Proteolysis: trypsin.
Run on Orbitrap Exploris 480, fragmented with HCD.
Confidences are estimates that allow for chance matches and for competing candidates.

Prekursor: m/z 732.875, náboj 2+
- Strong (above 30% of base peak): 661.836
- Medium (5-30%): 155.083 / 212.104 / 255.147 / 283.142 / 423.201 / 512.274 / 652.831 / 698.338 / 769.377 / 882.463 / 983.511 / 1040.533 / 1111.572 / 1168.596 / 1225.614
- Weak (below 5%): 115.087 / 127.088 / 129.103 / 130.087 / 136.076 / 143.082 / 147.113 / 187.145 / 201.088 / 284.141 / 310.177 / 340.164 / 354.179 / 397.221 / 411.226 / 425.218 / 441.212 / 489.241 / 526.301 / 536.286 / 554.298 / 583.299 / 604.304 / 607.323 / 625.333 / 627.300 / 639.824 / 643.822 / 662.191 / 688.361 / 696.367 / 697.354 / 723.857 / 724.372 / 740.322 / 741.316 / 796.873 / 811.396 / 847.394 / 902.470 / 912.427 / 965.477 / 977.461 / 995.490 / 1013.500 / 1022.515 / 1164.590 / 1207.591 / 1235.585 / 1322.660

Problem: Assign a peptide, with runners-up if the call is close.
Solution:
  AAPGGAGTLAADTTYK (very high)

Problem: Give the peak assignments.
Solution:
a2: 115.087
internal PG-CO: 127.088
y1-H2O: 129.103
y1-NH3: 130.087
imm. Y: 136.076
b2: 143.082
y1: 147.113
internal PG: 155.083
internal PGG: 212.104
internal APGG: 283.142
y2: 310.177
internal PGGAG: 340.164
b5: 354.179
a6: 397.221
y3: 411.226
b6: 425.218
internal PGGAGT: 441.212
y4: 512.274
y13-H2O 2+: 604.304
y5: 627.300
y14-H2O 2+: 652.831
y14 2+: 661.836
b9: 696.367
y15 2+: 697.354
y6: 698.338
y7: 769.377
y8: 882.463
y9: 983.511
y10-H2O: 1022.515
y10: 1040.533
y11: 1111.572
y12: 1168.596
y13-H2O: 1207.591
y13: 1225.614
y14: 1322.660

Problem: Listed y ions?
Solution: y1, y2, y3, y4, y5, y6, y7, y8, y9, y10, y11, y12, y13, y14 and y15.

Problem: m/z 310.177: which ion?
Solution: The m/z 310.177 peak is y2, meaning the last 2 residues (YK), charge 1+.